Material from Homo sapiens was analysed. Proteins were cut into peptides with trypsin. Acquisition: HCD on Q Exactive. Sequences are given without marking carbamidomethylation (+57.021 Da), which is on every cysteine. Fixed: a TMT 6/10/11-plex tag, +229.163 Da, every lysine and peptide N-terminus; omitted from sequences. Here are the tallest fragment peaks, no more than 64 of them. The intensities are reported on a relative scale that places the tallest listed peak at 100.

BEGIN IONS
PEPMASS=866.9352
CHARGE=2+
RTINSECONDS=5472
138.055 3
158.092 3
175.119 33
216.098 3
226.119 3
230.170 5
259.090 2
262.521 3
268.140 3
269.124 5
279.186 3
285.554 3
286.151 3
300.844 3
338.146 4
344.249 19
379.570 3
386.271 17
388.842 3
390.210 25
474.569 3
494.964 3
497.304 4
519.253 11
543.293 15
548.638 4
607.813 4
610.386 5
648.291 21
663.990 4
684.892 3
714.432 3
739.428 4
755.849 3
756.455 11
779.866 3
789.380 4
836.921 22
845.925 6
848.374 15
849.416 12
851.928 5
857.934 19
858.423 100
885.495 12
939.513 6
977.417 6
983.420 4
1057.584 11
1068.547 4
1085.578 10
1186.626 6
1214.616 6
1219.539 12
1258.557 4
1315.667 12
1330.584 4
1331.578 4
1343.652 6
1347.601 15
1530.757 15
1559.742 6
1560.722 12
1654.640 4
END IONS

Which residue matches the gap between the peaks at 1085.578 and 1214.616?
The peaks are 129.038 apart, matching glutamate (E) with residue mass 129.043.

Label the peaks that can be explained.
175.119 is y1; 390.210 is y3; 519.253 is y4; 648.291 is y5; 848.374 is y7; 977.417 is y8; 1219.539 is y10; 1347.601 is y11; 386.271 is b1; 756.455 is b4; 885.495 is b5; 1085.578 is b7; 543.293 is b7^2; 1214.616 is b8; 607.813 is b8^2; 1343.652 is b9; 158.092 is y1-NH3; 286.151 is y2-NH3; 1330.584 is y11-NH3; 497.304 is b2-NH3; 610.386 is b3-NH3; 739.428 is b4-NH3; 939.513 is b6-NH3; 1068.547 is b7-NH3; 1057.584 is a7; 1186.626 is a8; 1315.667 is a9; 857.934 is parent-H2O^2; 858.423 is parent-NH3^2; 216.098 is int(SQ); 259.090 is int(EE); 230.170 is cleaved tag; 1331.578 is y11-NH3 M+1

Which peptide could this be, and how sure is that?
RQLEEAEEESQR (confidence 99%)

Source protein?
Myosin-11 (MYH11, P35749), residues 1884 to 1895.

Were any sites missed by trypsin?
1; cleavage was missed after R1.

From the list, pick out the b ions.
b1, b4, b5, b7, b8 and b9.